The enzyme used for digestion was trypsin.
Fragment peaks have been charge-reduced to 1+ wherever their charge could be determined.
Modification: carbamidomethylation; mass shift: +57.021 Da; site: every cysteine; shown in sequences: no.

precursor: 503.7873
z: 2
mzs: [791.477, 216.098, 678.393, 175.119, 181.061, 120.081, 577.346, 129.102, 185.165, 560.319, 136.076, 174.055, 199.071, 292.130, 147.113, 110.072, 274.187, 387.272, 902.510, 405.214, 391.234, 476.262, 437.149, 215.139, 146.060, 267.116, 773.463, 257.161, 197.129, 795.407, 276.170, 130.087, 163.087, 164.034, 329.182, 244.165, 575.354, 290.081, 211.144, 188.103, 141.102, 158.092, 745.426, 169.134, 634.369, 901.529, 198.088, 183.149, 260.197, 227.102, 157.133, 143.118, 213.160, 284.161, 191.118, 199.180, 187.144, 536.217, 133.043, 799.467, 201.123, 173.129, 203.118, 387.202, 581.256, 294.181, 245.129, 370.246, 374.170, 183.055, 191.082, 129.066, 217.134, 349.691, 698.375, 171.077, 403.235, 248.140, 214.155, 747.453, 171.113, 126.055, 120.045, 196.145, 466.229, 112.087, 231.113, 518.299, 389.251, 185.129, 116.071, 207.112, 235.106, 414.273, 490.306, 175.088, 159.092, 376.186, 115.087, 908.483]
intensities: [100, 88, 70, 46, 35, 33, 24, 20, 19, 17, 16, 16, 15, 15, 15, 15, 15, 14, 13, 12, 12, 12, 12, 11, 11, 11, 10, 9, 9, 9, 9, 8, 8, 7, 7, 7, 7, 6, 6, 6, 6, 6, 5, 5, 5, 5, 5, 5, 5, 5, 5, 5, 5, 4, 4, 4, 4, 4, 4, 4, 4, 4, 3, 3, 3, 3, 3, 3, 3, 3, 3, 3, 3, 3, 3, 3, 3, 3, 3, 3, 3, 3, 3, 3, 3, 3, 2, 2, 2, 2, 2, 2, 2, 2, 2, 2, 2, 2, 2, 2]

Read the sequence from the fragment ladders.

The precursor sits at m/z 503.7873 with charge 2+, so the neutral mass is 1005.560 Da.

y series, read from the C-terminus, beginning at water plus a proton (19.018):
y1 175.119: +156.101 = R
y2 274.187: +99.068 = V
y3 387.272: +113.085 = L/I
y4 577.346: +190.074 = W(+3.99)
y5 678.393: +101.047 = T
y6 791.477: +113.084 = L/I
The gap from the last y ion to the whole peptide (MH+) is 215.09, which corresponds to possibly N + T, or Q + S (order not shown)

Here is the b series, read from the N-terminus and starting from a proton (1.007):
b2 216.098: +215.091 = possibly N + T, or Q + S (order not shown)
b3 329.182: +113.084 = L/I

Together the steps give (215.091 Da)LTW(kyn)LVR, with each open stretch written as its mass. L is written for L/I.

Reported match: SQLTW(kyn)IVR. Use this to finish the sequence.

The gap of 215.091 is SQ, calculated 215.091.
Peptide mass: 1005.561 Da (calculated).

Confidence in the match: 0.90
Peaks accounted for: 791.477 is y6, 216.098 is b2, 678.393 is y5, 175.119 is y1, 577.346 is y4, 185.165 is internal IV-CO, 560.319 is y4-NH3, 199.071 is b2-NH3, 292.130 is internal TW(kyn), 274.187 is y2, 387.272 is y3, 902.510 is y7-NH3, 405.214 is internal LTW(kyn), 215.139 is internal LT, 773.463 is y6-H2O, 257.161 is y2-NH3, 197.129 is internal LT-H2O, 329.182 is b3, 188.103 is a2, 158.092 is y1-NH3, 901.529 is y7-H2O, 198.088 is b2-H2O, 213.160 is internal IV, 187.144 is internal LT-CO, 387.202 is internal LTW(kyn)-H2O, 370.246 is y3-NH3, 403.235 is internal W(kyn)IV, 112.087 is immonium R-NH3, 518.299 is internal LTW(kyn)I, 159.092 is immonium W